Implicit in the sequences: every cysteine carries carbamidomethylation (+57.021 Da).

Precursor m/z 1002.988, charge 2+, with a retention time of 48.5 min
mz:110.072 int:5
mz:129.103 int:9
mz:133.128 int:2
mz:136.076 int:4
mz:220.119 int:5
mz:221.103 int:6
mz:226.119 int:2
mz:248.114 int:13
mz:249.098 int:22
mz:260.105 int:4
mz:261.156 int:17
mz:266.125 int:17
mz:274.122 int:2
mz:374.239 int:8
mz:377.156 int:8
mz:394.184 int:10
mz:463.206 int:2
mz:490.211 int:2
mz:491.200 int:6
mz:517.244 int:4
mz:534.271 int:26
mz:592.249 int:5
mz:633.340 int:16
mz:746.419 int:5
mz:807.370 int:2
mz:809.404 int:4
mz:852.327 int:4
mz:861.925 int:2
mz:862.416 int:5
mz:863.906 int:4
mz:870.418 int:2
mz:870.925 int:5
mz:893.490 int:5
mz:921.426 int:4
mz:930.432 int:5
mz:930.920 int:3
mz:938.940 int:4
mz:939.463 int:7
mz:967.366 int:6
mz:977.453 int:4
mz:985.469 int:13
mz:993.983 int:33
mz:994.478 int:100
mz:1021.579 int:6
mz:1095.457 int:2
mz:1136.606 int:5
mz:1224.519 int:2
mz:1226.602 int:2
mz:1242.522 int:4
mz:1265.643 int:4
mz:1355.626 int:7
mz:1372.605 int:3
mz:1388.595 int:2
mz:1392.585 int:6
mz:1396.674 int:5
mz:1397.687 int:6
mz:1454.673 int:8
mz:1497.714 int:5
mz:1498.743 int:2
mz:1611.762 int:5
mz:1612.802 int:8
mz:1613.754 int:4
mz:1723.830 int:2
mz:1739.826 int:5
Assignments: 261.156 -> y2 +NK; 374.239 -> y3 +L; 534.271 -> y4 +C; 633.340 -> y5 +V; 746.419 -> y6 +I; 893.490 -> y7 +F; 1021.579 -> y8 +K; 1136.606 -> y9 +D; 1265.643 -> y10 +E; 1396.674 -> y11 +M; 1497.714 -> y12 +T; 1611.762 -> y13 +N; 1739.826 -> y14 +Q; 870.418 -> y14^2; 938.940 -> y15^2 +H; 266.125 -> b2 +QH; 394.184 -> b3 +Q; 1372.605 -> b11; 129.103 -> y1-H2O; 517.244 -> y4-NH3; 861.925 -> y14-NH3^2; 930.432 -> y15-NH3^2; 248.114 -> b2-H2O; 249.098 -> b2-NH3; 377.156 -> b3-NH3; 490.211 -> b4-H2O; 491.200 -> b4-NH3; 592.249 -> b5-NH3; 852.327 -> b7-NH3; 967.366 -> b8-NH3; 1095.457 -> b9-NH3; 1242.522 -> b10-NH3; 1355.626 -> b11-NH3; 1454.673 -> b12-NH3; 807.370 -> b13-H2O^2; 863.906 -> b14-H2O^2; 921.426 -> b15-NH3^2; 993.983 -> prec-H2O^2; 994.478 -> prec-NH3^2; 260.105 -> internal VC; 274.122 -> internal CL; 110.072 -> immonium H; 870.925 -> y14^2 13C; 1397.687 -> y11 13C
Proposed peptides: {"QHQNTMEDKFIVCLNK": "99%"}
Chemical formula: C85H137N25O27S2 | Calculated monoisotopic mass: 2003.9557 Da | Species: Homo sapiens

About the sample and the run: Sample: Homo sapiens. Experimental condition: extract: whole proteome; method: triplex SILAC (light/medium/heavy), basic reversed-phase fractionation, Q Exactive; silac mix: light DMSO, medium lenalidomide 1 uM, heavy lenalidomide 10 uM; fraction: 06. Digestion protease: trypsin. The data were collected using HCD fragmentation.